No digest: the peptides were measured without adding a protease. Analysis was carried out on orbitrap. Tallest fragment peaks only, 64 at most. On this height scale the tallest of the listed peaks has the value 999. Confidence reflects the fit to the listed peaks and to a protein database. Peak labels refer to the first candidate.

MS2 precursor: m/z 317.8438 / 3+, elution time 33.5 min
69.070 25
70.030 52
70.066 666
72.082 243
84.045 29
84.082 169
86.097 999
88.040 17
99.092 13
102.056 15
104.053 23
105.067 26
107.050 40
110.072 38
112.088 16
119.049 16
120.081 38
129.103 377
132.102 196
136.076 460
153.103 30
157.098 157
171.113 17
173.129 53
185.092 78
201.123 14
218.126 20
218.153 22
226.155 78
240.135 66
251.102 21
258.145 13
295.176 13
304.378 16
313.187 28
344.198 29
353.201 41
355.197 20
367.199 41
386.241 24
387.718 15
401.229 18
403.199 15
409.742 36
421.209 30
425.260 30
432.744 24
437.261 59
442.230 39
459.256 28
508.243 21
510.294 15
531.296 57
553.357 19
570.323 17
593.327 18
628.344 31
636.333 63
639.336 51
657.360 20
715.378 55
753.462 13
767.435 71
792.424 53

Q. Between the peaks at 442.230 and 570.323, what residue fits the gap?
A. Gap of 128.093 observed, consistent with residue mass 128.095 for lysine (K).

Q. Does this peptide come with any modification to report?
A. Negative.

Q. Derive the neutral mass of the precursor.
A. Applying (m/z − 1.00728) × 3 yields 950.510 Da.

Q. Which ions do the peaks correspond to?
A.
132.102	y_1
510.294	y_4
639.336	y_5
767.435	y_6
432.744	y_7^2
185.092	b_2
313.187	b_3
157.098	b_3^2
442.230	b_4
570.323	b_5
367.199	b_6^2
201.123	y_2-H2O
295.176	b_3-H2O
715.378	b_6-H2O
226.155	int(PK)
240.135	int(KE-H2O)
251.102	int(YS)
258.145	int(KE)
355.197	int(PKE)
386.241	int(KEK)
403.199	int(EKY-H2O)
421.209	int(EKY)
508.243	int(EKYS)
70.066	imm. P
84.045	imm. E-H2O
84.082	imm. K-NH3
86.097	imm. L/I
102.056	imm. E
136.076	imm. Y

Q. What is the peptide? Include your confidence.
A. SPKEKYSL (prob. 98%)

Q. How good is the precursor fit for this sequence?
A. The calculated m/z is 317.8430, so the error is +2.4 ppm.

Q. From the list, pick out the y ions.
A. y1, y4, y5, y6 and y7.

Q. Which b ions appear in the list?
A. b2, b3, b4, b5 and b6.